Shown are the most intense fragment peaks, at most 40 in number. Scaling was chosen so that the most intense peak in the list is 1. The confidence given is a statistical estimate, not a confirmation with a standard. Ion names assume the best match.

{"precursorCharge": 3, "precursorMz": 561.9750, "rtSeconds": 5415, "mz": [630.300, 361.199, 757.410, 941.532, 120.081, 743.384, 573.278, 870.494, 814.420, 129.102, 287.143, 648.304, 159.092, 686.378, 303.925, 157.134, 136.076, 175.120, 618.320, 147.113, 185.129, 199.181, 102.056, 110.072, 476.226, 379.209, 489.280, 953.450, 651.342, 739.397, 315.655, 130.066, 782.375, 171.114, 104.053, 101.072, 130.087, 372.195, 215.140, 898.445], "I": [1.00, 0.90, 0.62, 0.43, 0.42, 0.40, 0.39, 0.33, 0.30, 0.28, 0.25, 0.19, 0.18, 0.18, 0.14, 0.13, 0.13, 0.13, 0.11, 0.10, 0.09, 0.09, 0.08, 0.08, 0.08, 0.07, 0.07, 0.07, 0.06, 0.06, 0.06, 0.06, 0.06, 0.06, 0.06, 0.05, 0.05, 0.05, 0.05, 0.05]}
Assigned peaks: y1 = 175.120; y2 = 361.199; y3 = 476.226; y4 = 573.278; y4++ = 287.143; y5 = 630.300; y5++ = 315.655; y6 = 743.384; y6++ = 372.195; y7 = 814.420; b6 = 686.378; b7 = 757.410; b7++ = 379.209; b8 = 870.494; b9 = 941.532; b7-H2O = 739.397; internal-AL-CO = 157.134; internal-LG = 171.114; internal-AL = 185.129; imm. E = 102.056; imm. W = 159.092
Possible sequences:
  KVELSEALALGPDWR, 99%
PTMs: none
Theoretical neutral mass: 1682.8992 Da
Mass error: +2.4 ppm
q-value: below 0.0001
Protein's organism: Mus musculus

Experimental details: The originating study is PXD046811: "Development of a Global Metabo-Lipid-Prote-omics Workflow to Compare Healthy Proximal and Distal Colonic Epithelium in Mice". The sample comes from Mus musculus. Experimental condition: genotype: wild type; health: healthy. Enzyme: trypsin. These are HCD spectra acquired on Q Exactive HF-X.